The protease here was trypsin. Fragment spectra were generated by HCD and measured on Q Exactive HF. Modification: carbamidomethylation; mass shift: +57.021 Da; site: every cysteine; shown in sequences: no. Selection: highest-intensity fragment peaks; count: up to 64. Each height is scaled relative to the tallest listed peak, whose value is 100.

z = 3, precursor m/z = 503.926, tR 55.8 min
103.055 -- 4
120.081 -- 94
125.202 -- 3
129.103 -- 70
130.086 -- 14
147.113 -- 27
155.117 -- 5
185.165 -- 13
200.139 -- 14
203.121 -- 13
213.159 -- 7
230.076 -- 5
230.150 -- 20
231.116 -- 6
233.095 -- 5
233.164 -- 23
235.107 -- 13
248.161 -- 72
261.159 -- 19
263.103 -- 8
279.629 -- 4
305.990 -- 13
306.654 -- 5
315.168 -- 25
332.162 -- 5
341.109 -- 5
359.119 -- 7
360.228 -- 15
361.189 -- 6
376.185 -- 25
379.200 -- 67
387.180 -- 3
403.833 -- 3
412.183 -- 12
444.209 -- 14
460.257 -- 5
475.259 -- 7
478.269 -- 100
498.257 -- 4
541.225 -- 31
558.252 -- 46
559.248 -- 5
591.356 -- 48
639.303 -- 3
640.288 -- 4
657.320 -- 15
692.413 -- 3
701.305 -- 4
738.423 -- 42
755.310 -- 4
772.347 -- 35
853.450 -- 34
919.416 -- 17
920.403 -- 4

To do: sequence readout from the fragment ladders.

For the precursor at m/z 503.926 in charge state 3+, the neutral mass is 1508.756 Da.

Reading the y ions from the C-terminus, with water plus a proton (19.018) as the start:
y1 147.113: +128.095 = K
y2 248.161: +101.048 = T
y3 379.200: +131.039 = M
y4 478.269: +99.069 = V
y5 591.356: +113.087 = L/I
y6 738.423: +147.067 = F
y7 853.450: +115.027 = D
The gap from the last y ion to the whole peptide (MH+) is 656.31, which corresponds to a gap of unknown composition

We read the b series from the N-terminus, starting from a proton (1.007):
b2 200.139: +199.132 = a gap (could be A + K, in either order)
b4 444.209: +244.070 = a gap (could be D + E, or M(+15.99) + P, in either order)
b5 558.252: +114.043 = N
b6 657.320: +99.068 = V
b7 772.347: +115.027 = D
b8 919.416: +147.069 = F

Together the steps give (199.132 Da)(244.070 Da)NVDFLVMTK, with each open stretch written as its mass. Read L as L or I.

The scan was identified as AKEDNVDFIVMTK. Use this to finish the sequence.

199.132 = AK (calculated 199.132)
244.070 = ED (calculated 244.070)
Calculated mass 1508.754 Da; observed 1508.756 Da.

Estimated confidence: 99%
Marked peaks:
120.081 → imm F
129.103 → y1-H2O
130.086 → y1-NH3
147.113 → y1
185.165 → int. IV-CO
200.139 → b2
203.121 → int. VM-CO
213.159 → int. IV
230.076 → int. DN
230.150 → y2-H2O
231.116 → int. VM
233.095 → int. MT
233.164 → int. FI-CO
235.107 → int. DF-CO
248.161 → y2
261.159 → int. FI
263.103 → int. DF
279.629 → b5^2
332.162 → int. VMT
341.109 → int. EDN-H2O
359.119 → int. EDN
360.228 → int. FIV
361.189 → y3-H2O
376.185 → int. DFI
379.200 → y3
444.209 → b4
460.257 → y4-H2O
475.259 → int. VDFI
478.269 → y4
541.225 → b5-NH3
558.252 → b5
591.356 → y5
640.288 → b6-NH3
657.320 → b6
738.423 → y6
772.347 → b7
853.450 → y7
919.416 → b8